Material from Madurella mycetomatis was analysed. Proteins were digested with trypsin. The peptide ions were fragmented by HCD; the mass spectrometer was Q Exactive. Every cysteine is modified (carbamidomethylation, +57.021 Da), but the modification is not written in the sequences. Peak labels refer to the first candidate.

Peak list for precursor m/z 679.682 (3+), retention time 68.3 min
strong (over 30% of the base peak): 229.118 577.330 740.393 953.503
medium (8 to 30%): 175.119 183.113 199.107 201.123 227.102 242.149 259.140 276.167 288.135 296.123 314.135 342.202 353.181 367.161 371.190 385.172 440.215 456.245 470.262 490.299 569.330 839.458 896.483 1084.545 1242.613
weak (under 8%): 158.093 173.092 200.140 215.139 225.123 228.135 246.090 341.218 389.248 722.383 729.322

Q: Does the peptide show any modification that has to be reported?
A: No modification to report.

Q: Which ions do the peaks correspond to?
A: {"175.12": "y1", "276.17": "y2", "389.25": "y3", "490.30": "y4", "577.33": "y5", "740.39": "y6", "839.46": "y7", "896.48": "y8", "1242.61": "y12", "229.12": "b2", "342.20": "b3", "470.26": "b4", "569.33": "b5", "953.50": "b9", "1084.55": "b10", "158.09": "y1-NH3", "259.14": "y2-NH3", "722.38": "y6-H2O", "201.12": "a2", "199.11": "int(PE-CO)", "200.14": "int(QV-CO)", "215.14": "int(TL)", "227.10": "int(PE)", "228.14": "int(QV)", "242.15": "int(IQ)", "246.09": "int(MGG)", "296.12": "int(PES-H2O)", "314.14": "int(PES)", "341.22": "int(IQV)", "353.18": "int(EIQ-H2O)", "371.19": "int(EIQ)", "385.17": "int(PESA)"}

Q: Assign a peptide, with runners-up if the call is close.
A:
#1 VEIQVPESAMGGVYSTLTR, probability 99%

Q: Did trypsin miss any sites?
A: No, none.